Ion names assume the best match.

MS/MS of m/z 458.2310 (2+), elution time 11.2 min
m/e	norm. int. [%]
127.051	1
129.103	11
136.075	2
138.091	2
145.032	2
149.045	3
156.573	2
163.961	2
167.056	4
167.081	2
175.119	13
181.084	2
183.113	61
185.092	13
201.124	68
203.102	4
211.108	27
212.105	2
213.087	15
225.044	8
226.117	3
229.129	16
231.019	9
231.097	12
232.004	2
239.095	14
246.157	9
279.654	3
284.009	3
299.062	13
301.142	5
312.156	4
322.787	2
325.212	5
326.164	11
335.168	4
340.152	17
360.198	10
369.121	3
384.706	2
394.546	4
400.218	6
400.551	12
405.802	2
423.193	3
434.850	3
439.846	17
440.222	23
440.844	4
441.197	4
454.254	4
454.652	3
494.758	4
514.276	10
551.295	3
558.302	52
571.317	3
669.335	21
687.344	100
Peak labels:
687.344 y6
201.124 a2
558.302 y5
211.108 b2-H2O
440.222 y4-NH3
669.335 y6-H2O
340.152 b3-H2O
229.129 y4++
213.087 int(ET-H2O)
175.119 y1
231.097 int(ET)
360.198 y3
246.157 y2
203.102 int(ET-CO)
441.197 b4-H2O
335.168 y6-H2O++
279.654 y5++
384.706 y7-H2O++
212.105 int(PN)
First choice: EVETPNAR (confidence 99%)
Monoisotopic mass: 914.4458 Da
Error: +1.8 ppm
From protein: Decapping and exoribonuclease protein (DXO, O77932)
Taxon: Homo sapiens
Measured neutral mass: 914.447 Da
Stretches of unproven order: E1-V2

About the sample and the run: Organism of origin: Homo sapiens. Fragmented by HCD.